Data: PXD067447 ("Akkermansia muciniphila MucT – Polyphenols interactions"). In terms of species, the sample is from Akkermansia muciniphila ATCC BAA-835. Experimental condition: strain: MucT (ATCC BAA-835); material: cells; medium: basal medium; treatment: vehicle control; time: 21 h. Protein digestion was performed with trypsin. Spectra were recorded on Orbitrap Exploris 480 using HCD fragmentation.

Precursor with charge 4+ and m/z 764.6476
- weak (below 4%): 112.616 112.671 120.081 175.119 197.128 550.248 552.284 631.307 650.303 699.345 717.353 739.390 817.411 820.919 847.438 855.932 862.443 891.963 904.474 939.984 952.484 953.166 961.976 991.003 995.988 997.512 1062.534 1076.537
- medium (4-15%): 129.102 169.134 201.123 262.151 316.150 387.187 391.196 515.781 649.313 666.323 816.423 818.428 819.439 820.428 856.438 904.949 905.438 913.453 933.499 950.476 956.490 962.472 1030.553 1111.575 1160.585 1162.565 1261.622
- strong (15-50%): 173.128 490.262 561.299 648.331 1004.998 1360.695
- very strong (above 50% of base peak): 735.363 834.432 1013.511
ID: SLDAYLRMPDVVKFFENPVVSSAVESR (confidence 0.99)
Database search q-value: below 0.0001
Protein match: Tetratricopeptide repeat protein (Amuc_0543, B2UP11)
Position in protein: 241-267
Taxon: Akkermansia muciniphila
Neutral mass: 3054.561 Da
Order taken from the database: S1-L2, L6-R7, P9-D10, K13-F14
Labelled peaks:
  120.081 immonium F
  169.134 internal-PV-CO
  173.128 a2
  175.119 y1
  197.128 internal-PV
  201.123 b2
  262.151 y2
  316.150 b3
  387.187 b4
  391.196 y3
  490.262 y4
  515.781 y10++
  550.248 b5
  552.284 internal-KFFE
  561.299 y5
  648.331 y6
  717.353 y7-H2O
  735.363 y7
  816.423 y8-H2O
  817.411 y8-NH3
  818.428 b14++
  819.439 b7
  834.432 y8
  891.963 b15++
  933.499 y9
  950.476 b8
  952.484 y25+++
  956.490 b16++
  1004.998 b17-NH3++
  1013.511 b17++
  1030.553 y10
  1111.575 b19++
  1162.565 b10
  1261.622 b11
  1360.695 b12